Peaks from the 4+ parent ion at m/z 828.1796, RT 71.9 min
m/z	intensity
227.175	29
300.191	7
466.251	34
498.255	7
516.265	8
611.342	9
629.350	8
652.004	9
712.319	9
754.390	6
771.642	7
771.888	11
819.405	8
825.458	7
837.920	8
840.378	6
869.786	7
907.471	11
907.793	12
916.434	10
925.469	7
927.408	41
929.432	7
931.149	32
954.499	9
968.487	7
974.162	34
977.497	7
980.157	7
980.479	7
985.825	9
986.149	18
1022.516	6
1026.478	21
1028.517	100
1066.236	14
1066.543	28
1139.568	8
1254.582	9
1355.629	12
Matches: {"LLYEANLPENFRRPQTDQAVEFFIRDK": 0.90}
PTMs: none | Formula: C150H229N41O44 | Theoretical neutral mass: 3308.6942 Da | Share of listed intensity explained: 43% | Bond coverage: 7 of 26 | Species: Homo sapiens | Neutral mass: 3308.689 Da | Residues whose order the peaks leave open: N6-R12, R13-V20, F22-K27
Fragment assignments:
y6: 825.458
y7: 954.499
y15^2+: 925.469
y22^3+: 907.471
y23^3+: 931.149
y24^3+: 974.162
y25^3+: 1028.517
y25^4+: 771.642
b2: 227.175
b10-18: 1139.568
y25^4+ isotope: 771.888

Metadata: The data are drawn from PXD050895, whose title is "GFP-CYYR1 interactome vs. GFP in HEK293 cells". This one is from Homo sapiens. Digested with trypsin. Acquisition details: instrument Q Exactive HF-X, fragmentation HCD.